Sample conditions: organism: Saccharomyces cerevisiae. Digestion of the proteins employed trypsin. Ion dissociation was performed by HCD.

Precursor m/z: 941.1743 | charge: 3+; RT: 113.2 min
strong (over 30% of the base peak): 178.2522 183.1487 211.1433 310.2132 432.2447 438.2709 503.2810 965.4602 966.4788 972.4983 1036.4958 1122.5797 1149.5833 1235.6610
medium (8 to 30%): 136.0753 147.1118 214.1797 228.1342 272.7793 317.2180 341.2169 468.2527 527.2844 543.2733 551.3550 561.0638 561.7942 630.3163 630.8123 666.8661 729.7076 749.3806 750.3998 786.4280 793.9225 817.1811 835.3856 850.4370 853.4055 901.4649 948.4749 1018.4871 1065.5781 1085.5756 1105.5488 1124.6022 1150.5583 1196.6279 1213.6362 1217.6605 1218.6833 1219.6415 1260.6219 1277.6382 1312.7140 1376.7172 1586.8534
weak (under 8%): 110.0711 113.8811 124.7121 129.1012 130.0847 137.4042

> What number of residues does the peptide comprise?
It has 27 residues.

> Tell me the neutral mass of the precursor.
It is 2820.501 Da, since (m/z − 1.00728) × 3 gives that value.

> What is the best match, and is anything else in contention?
YGIDTVFGIVGIPIVQLADTM(+15.99)VAN(+0.98)GIK
Match probability: 0.99

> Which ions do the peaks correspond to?
y1-H2O = 129.1012 | y1-NH3 = 130.0847 | imm(Y) = 136.0753 | y1 = 147.1118 | internal IP-CO = 183.1487 | internal IP = 211.1433 | internal VQ = 228.1342 | internal PIV = 310.2132 | y3 = 317.2180 | internal IVQ = 341.2169 | y4 = 432.2447 | internal PIVQ = 438.2709 | y5 = 503.2810 | internal PIVQL = 551.3550 | y12-H2O^2 = 630.3163 | y12-NH3^2 = 630.8123 | y7 = 749.3806 | y15^2 = 793.9225 | b8-H2O = 835.3856 | y8 = 850.4370 | b8 = 853.4055 | y9-CH4SO = 901.4649 | b9-H2O = 948.4749 | y9 = 965.4602 | b9 = 966.4788 | y10-CH4SO = 972.4983 | y10-H2O = 1018.4871 | y10 = 1036.4958 | b10 = 1065.5781 | y11-CH4SO = 1085.5756 | b11 = 1122.5797 | y11 = 1149.5833 | y12-CH4SO = 1213.6362 | b12-H2O = 1217.6605 | b12 = 1235.6610 | y12-NH3 = 1260.6219 | y12 = 1277.6382 | y13-CH4SO = 1312.7140 | y13 = 1376.7172 | y15 = 1586.8534

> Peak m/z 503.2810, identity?
The signal at m/z 503.2810 is annotated y5: the last 5 residues (ANGIK), charge 1+.

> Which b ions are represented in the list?
b8, b9, b10, b11 and b12.

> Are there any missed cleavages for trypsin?
It has none.